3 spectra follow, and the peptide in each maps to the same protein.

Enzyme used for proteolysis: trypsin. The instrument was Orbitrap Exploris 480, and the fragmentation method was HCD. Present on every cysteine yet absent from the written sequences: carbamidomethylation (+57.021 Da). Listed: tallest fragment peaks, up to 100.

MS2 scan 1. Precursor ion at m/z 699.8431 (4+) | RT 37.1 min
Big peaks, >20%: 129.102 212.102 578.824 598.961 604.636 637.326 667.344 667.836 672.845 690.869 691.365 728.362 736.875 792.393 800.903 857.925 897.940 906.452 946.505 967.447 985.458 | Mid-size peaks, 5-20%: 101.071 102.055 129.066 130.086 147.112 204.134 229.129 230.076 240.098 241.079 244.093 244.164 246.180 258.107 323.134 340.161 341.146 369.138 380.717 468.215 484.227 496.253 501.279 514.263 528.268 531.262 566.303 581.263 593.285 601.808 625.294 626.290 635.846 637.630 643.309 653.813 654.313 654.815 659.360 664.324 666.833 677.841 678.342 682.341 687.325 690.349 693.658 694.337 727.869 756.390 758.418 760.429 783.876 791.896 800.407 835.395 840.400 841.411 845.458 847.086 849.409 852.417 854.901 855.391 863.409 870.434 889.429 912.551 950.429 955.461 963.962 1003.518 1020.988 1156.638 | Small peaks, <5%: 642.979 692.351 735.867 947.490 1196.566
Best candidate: EQKQELNDPNQQAAAQQDTREQVK (99%)
Labelled peaks:
mz,ion
101.071,Q immonium
102.055,a1
129.102,y1-H2O
130.086,y1-NH3
147.112,y1
212.102,internal-PN
230.076,internal-ND
240.098,b2-H2O
241.079,b2-NH3
246.180,y2
258.107,b2
340.161,internal-PNQ
380.717,y6++
468.215,internal-PNQQ
484.227,b8-H2O++
496.253,b4-H2O
514.263,b4
601.808,y10++
604.636,y16+++
625.294,b5-H2O
637.326,y11++
642.979,y17+++
643.309,b5
672.845,y12++
727.869,y13-H2O++
728.362,y13-NH3++
736.875,y13++
756.390,b6
760.429,y6
791.896,y14-H2O++
792.393,y14-NH3++
800.903,y14++
847.086,y22+++
849.409,y15-NH3++
852.417,b7-H2O
857.925,y15++
870.434,b7
897.940,y16-NH3++
906.452,y16++
963.962,y17++
967.447,b8-H2O
985.458,b8
1003.518,y8
1020.988,y18++
Likely interfering peptide: ENPITSVKNQNR, charge 2, m/z 700.37; its peaks: b2 244.093, b3 341.146, y4 531.262, y5 659.360, y7 845.458, y8 946.505, y10 1156.638

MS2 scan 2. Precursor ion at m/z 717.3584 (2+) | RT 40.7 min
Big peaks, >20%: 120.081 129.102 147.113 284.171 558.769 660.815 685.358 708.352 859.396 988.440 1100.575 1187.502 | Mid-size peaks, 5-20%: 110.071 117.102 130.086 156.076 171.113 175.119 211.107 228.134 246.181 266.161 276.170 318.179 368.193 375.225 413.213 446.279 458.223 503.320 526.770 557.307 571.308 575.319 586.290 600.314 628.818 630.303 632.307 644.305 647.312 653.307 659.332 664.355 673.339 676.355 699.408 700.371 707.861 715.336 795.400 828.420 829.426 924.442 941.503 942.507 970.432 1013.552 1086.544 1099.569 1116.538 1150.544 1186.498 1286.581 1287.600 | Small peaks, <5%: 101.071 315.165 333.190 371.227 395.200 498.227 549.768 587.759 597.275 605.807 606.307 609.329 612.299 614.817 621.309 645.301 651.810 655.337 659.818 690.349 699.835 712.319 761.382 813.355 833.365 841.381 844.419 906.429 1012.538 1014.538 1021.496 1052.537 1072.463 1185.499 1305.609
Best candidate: LGFKEGEM(+15.99)IEHK (99%)
Labelled peaks:
mz,ion
110.071,H immonium
120.081,F immonium
129.102,y1-H2O
130.086,y1-NH3
147.113,y1
171.113,b2
266.161,y2-H2O
284.171,y2
315.165,internal-KEG
318.179,b3
333.190,internal-GFK
395.200,y3-H2O
413.213,y3
446.279,b4
526.770,y9-CH4SO++
549.768,y9-H2O++
557.307,b5-H2O
558.769,y9++
575.319,b5
628.818,y11-CH4SO++
632.307,y10++
644.305,b11++
651.810,y11-H2O++
660.815,y11++
673.339,y5
685.358,precursor-CH4SO++
708.352,precursor-H2O++
761.382,b7
795.400,y7-CH4SO
841.381,y7-H2O
844.419,b8-CH4SO
859.396,y7
924.442,y8-CH4SO
970.432,y8-H2O
988.440,y8
1021.496,b9
1052.537,y9-CH4SO
1086.544,b10-CH4SO
1116.538,y9
1150.544,b10
1287.600,b11

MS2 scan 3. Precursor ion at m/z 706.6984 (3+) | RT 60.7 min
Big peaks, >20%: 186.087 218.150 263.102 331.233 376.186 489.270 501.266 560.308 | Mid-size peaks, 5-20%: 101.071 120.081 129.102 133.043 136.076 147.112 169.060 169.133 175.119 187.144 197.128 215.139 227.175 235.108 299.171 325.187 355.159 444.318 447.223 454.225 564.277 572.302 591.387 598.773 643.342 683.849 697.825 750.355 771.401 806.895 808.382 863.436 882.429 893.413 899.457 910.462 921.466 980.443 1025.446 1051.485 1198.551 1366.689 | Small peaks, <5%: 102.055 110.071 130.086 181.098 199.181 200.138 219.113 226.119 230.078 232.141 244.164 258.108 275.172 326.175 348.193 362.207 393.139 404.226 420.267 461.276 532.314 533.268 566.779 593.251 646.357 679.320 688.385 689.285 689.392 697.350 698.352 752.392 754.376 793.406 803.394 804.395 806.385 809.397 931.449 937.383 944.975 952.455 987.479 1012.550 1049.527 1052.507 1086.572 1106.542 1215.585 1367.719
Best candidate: GQIPVQEPQEIQQAAPEQK (99%)
Labelled peaks:
mz,ion
101.071,Q immonium
102.055,E immonium
129.102,y1-H2O
130.086,y1-NH3
147.112,y1
169.060,b2-NH3
186.087,b2
275.172,y2
299.171,b3
325.187,internal-PVQ
355.159,internal-QEP
454.225,internal-PVQE
501.266,y4
572.302,y5
643.342,y6
683.849,y12++
752.392,b7
754.376,y7-NH3
771.401,y7
803.394,y14-H2O++
882.429,y8-NH3
899.457,y8
910.462,y16++
1106.542,b10
1366.689,y12

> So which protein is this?
Protein translocase subunit SecA (secA, A0A6N2WLR3, Bacteroides intestinalis).

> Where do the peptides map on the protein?
LGFKEGEMIEHK (764-775), GQIPVQEPQEIQQAAPEQK (1017-1035), EQKQELNDPNQQAAAQQDTREQVK (1043-1066).

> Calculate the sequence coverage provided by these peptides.
Sequence coverage: 55/1098 residues, 5%.